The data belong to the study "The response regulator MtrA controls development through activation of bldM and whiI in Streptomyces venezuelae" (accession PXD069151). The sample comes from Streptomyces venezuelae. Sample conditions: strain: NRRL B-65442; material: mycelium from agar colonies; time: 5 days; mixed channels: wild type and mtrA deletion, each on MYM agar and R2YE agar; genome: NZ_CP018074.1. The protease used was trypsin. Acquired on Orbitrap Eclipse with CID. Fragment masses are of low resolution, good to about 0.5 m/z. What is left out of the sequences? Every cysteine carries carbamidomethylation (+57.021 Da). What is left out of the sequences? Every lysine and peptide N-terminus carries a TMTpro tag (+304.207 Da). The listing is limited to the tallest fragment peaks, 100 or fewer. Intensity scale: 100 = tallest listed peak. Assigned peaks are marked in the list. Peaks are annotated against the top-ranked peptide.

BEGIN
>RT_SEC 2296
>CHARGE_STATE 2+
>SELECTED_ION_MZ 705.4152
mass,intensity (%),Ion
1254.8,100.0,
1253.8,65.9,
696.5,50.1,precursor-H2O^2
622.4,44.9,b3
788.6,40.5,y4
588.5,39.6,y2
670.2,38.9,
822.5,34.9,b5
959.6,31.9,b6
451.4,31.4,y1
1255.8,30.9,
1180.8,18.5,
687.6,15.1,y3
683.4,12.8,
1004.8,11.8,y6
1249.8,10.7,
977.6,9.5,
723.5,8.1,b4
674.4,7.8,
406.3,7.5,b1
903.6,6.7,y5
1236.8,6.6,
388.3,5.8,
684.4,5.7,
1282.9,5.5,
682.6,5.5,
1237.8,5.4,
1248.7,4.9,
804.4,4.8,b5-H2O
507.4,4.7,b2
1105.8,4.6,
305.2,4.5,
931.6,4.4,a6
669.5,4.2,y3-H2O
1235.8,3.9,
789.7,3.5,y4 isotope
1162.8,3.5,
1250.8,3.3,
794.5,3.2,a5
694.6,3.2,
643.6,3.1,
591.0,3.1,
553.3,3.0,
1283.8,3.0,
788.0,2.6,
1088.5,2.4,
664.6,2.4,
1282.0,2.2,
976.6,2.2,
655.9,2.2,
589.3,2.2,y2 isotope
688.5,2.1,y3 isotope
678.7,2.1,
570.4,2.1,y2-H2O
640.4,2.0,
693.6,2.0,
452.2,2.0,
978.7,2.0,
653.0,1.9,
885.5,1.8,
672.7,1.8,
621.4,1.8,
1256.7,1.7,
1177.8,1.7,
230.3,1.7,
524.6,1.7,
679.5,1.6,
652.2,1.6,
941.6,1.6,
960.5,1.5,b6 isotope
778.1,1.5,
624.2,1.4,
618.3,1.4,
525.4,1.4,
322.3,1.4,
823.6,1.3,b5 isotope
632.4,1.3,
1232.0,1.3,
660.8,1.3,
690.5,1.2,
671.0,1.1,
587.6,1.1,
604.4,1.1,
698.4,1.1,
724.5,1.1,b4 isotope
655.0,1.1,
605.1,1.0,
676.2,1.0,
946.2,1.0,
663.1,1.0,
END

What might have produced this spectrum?
TTDTVHK
Probability correct: 99%

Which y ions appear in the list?
y1, y2, y3, y4, y5 and y6.

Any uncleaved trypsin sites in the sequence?
No, none.

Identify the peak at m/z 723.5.
Assignment for m/z 723.5: b4, i.e. the first 4 residues (TTDT), charge 1+.

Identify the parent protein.
Arginine biosynthesis bifunctional protein ArgJ (argJ, A0A5P2B233), residues 151 to 157.